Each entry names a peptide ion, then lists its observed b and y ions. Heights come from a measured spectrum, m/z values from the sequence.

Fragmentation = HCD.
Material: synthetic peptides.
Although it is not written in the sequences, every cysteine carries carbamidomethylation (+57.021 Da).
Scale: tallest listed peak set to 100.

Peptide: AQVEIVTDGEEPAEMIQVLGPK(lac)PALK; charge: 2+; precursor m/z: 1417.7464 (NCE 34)
147.113   2 [y1]
200.103   62 [b2]
260.197   8 [y2]
299.171   41 [b3]
331.234   3 [y3]
428.214   64 [b4]
428.287   99 [y4]
541.298   37 [b5]
628.403   5 [y5]
640.366   18 [b6]
725.456   35 [y6]
741.414   4 [b7]
782.477   100 [y7]
856.441   4 [b8]
895.561   57 [y8]
913.463   2 [b9]
994.630   23 [y9]
1042.505   5 [b10]
1122.688   18 [y10]
1171.548   4 [b11]
1235.772   12 [y11]
1366.813   11 [y12]
1495.855   6 [y13]
1663.945   44 [y15]
1792.988   8 [y16]
1922.030   2 [y17]
1979.052   7 [y18]

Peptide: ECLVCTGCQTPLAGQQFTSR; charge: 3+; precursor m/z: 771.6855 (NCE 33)
175.119   72 [y1]
262.151   6 [y2]
290.081   19 [b2]
363.199   5 [y3]
403.165   15 [b3]
502.233   16 [b4]
510.267   11 [y4]
552.793   12 [y10++]
638.326   8 [y5]
766.384   8 [y6]
823.406   53 [y7]
894.443   49 [y8]
1007.527   11 [y9]
1104.580   100 [y10]
1205.627   13 [y11]

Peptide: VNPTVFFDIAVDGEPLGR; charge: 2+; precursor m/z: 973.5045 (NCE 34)
175.119   14 [y1]
214.119   34 [b2]
232.140   7 [y2]
311.171   3 [b3]
345.224   2 [y3]
412.219   12 [b4]
442.277   54 [y4]
511.287   5 [b5]
571.320   3 [y5]
628.341   90 [y6]
658.356   4 [b6]
743.368   29 [y7]
842.437   30 [y8]
866.949   2 [y16++]
913.474   63 [y9]
920.451   2 [b8]
1026.558   44 [y10]
1141.585   47 [y11]
1288.653   59 [y12]
1435.722   100 [y13]
1534.790   21 [y14]
1635.838   6 [y15]
1732.891   9 [y16]